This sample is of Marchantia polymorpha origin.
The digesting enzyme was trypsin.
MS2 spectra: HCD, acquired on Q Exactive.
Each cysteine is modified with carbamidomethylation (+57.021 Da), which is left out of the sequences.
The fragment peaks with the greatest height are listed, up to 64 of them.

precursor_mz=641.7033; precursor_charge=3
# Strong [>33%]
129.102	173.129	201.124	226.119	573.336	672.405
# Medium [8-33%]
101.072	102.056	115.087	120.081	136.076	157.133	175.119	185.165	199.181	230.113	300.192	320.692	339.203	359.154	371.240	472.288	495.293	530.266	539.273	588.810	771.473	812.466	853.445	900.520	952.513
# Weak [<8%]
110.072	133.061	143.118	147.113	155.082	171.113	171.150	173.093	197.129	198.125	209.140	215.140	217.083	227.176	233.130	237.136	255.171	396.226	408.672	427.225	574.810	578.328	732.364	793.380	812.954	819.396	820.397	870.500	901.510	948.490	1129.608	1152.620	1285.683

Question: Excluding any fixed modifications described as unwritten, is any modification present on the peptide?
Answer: No, none.

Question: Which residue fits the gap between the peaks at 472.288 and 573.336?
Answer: Gap: 101.048 | Match: threonine (T) | Residue mass: 101.048

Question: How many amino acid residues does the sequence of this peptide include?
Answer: Peptide length = 18 residues.

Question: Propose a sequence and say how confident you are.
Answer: SIVPQLGVTQEVVTTPVR
Reliability: confident
Runners-up: nothing close

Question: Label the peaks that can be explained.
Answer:
- 201.124: b2
- 173.129: a2
- 573.336: y5
- 672.405: y6
- 226.119: PQ internal
- 472.288: y4
- 371.240: y3
- 771.473: y7
- 339.203: PQL internal
- 102.056: immonium E
- 175.119: y1
- 300.192: b3
- 900.520: y8
- 495.293: PQLGV internal
- 101.072: immonium Q
- 230.113: TQ internal
- 359.154: TQE internal
- 396.226: PQLG internal
- 143.118: LG-CO internal
- 171.113: LG internal
- 197.129: VP internal
- 198.125: PQ-CO internal
- 1152.620: b11

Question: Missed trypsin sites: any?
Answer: The peptide contains none.

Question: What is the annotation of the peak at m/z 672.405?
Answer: The peak at m/z 672.405 belongs to y6, i.e. the last 6 residues (VTTPVR), charge 1+.

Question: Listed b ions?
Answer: b2, b3 and b11.

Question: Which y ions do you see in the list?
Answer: y1, y3, y4, y5, y6, y7 and y8.